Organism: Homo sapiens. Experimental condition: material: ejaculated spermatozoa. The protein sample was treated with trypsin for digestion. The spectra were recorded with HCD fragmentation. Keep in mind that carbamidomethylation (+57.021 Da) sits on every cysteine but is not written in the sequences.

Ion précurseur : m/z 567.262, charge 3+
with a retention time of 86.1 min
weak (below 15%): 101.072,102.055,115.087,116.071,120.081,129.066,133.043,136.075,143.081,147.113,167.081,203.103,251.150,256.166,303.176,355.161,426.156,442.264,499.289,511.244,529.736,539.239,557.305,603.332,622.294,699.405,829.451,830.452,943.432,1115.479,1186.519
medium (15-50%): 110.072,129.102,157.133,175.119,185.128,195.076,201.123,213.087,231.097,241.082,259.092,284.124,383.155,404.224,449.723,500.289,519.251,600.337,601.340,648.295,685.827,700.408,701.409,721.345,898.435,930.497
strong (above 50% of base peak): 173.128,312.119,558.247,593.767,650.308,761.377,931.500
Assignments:
y1 +R: 175.12
y2 +Q: 303.18
y3 +T: 404.22
y4 +D: 519.25
y5 +E: 648.30
y6 +L: 761.38
y7 +H: 898.44
y7^2+: 449.72
y8^2+ +C: 529.74
y9 +G: 1115.48
y9^2+: 558.25
y10 +A: 1186.52
y10^2+: 593.77
y11^2+ +L: 650.31
y12^2+ +A: 685.83
y13^2+ +A: 721.35
b2 +EE: 259.09
b2-H2O: 241.08
b3-H2O: 312.12
b4-H2O: 383.16
a1: 102.06
a2: 231.10
int AA-CO: 115.09
int AG: 129.07
int AA: 143.08
int AL-CO: 157.13
int AL: 185.13
int HL: 251.15
int AAL: 256.17
int AGCH: 426.16
imm(Q): 101.07
imm(H): 110.07
imm(C(cam)): 133.04
Possible identities:
1) EEAALAGCHLEDTQR (confidence 0.99)
Modifications: only the fixed ones
Formula: C68H110N22O27S
Calculated mass: 1698.7631 Da
Protein match: Polyamine-modulated factor 1-binding protein 1 (PMFBP1, Q8TBY8)
Protein positions: 491-505
Protein's organism: Homo sapiens